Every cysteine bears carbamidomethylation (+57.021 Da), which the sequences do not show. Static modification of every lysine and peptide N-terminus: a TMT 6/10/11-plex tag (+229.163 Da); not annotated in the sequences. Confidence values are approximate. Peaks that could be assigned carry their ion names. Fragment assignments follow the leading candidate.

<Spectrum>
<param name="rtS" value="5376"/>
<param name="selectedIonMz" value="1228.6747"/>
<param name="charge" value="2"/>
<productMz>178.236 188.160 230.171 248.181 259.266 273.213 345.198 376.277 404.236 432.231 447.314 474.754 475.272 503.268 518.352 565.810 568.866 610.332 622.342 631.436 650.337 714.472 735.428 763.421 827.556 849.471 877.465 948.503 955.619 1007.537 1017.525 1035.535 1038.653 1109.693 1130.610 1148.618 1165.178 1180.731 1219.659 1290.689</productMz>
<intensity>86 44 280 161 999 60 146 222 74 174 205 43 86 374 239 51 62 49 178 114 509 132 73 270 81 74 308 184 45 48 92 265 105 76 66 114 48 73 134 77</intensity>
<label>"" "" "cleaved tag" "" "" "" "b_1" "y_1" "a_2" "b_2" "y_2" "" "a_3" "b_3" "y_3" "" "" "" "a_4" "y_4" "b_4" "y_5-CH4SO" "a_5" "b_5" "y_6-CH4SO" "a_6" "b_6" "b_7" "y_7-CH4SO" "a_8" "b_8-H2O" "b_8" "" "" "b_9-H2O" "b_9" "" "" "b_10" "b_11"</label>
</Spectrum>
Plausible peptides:
1) DSAFLNASLAAM(+15.99)QLM(+15.99)IAAK | strong
Modified residues: oxidation on M12 and oxidation on M15
Elemental formula: C102[13C]8H184N24[15N]2O32S2
Organism: Bacillus subtilis

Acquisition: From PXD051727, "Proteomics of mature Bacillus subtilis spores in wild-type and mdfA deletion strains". The sample originates from Bacillus subtilis PY79. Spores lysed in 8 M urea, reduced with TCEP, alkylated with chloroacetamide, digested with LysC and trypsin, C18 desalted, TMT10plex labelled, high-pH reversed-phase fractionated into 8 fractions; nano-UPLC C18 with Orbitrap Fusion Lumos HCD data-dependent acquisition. Digest: trypsin.